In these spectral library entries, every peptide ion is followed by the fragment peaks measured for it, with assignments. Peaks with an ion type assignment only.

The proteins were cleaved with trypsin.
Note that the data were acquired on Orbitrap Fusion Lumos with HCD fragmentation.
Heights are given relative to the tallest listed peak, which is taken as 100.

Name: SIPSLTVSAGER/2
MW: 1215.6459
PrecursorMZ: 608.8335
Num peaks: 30
157.097 18 int PS-CO
158.093 3 y_1-NH3
167.082 17 int PS-H2O
173.129 69 a_2
175.120 22 y_1
185.093 35 int PS
201.124 14 b_2
215.140 3 int LT
280.166 24 b_3-H2O
286.149 3 y_2-H2O
298.177 14 b_3
361.184 8 y_3
367.197 2 b_4-H2O
399.224 12 int PSLT
432.220 9 y_4
480.285 8 b_5-H2O
498.293 3 b_5
499.770 14 y_10-H2O++
502.226 3 y_5-NH3
508.774 55 y_10++
519.253 53 y_5
618.322 50 y_6
701.357 3 y_7-H2O
719.370 100 y_7
814.437 3 y_8-H2O
832.453 62 y_8
901.473 9 y_9-H2O
919.486 88 y_9
998.531 4 y_10-H2O
1016.539 99 y_10
P(correct): 0.99

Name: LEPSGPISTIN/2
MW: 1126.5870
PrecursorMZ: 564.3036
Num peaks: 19
133.061 100 y_1
215.140 59 a_2
224.104 7 int PSG-H2O
229.119 11 y_2-NH3
242.114 11 int PSG
243.135 41 b_2
246.146 33 y_2
268.165 7 int GPI
339.168 5 int PSGP
355.201 8 int SGPI
452.252 55 int PSGPI
484.242 12 b_5
539.285 15 int PSGPIS
581.294 12 b_6
694.376 14 b_7
763.400 7 b_8-H2O
864.456 13 b_9-H2O
882.467 8 b_9
885.464 8 y_9
P(correct): 0.99